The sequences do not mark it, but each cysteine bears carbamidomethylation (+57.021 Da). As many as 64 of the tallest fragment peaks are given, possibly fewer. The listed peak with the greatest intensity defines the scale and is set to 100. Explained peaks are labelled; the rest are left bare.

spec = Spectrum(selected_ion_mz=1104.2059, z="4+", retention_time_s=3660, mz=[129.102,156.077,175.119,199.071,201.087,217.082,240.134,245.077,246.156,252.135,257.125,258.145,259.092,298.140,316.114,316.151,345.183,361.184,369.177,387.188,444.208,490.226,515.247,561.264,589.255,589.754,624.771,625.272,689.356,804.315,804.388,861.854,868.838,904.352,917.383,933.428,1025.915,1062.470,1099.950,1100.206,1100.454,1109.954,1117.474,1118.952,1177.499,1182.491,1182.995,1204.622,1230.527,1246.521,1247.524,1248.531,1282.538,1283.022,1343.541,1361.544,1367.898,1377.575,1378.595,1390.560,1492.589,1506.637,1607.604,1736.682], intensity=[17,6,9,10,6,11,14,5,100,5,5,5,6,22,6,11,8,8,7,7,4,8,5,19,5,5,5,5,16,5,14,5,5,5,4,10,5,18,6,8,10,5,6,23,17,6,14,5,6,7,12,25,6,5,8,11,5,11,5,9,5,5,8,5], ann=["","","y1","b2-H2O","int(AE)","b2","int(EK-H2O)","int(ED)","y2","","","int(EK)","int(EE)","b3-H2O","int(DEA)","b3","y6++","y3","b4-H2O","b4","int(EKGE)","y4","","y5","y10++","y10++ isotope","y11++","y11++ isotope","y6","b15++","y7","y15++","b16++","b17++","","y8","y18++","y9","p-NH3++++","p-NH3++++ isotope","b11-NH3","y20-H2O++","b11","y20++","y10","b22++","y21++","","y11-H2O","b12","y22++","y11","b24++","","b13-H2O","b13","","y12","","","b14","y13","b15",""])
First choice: ESVASGDDRAEEDMDEAIEKGEAEQSEEEADEEDKAEDAR
Confidence: 99%
Monoisotopic mass: 4412.7954 Da
Precursor error: -0.2 ppm
Share of listed intensity explained: 88%
Bonds covered: 29 of 39
Protein match: Microtubule-associated protein 1B (MAP1B, P46821)
Position in protein: 991-1030
Organism: Homo sapiens
Order not shown by the fragments: E1-S2, S5-E11, G21-E22, A23-E24, S26-E27

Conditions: Sample: Homo sapiens. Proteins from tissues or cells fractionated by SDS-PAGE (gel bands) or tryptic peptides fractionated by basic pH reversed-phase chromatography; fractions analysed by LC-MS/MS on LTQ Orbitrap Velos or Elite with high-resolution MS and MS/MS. Sample details: clinical group: histologically normal; time: adult; material: frontal cortex; extract: basic reversed-phase peptide fractionation; method: basic reversed-phase fractionation, LTQ Orbitrap Elite; fraction: 08. Enzyme used for proteolysis: trypsin. For these spectra the fragmentation method was HCD.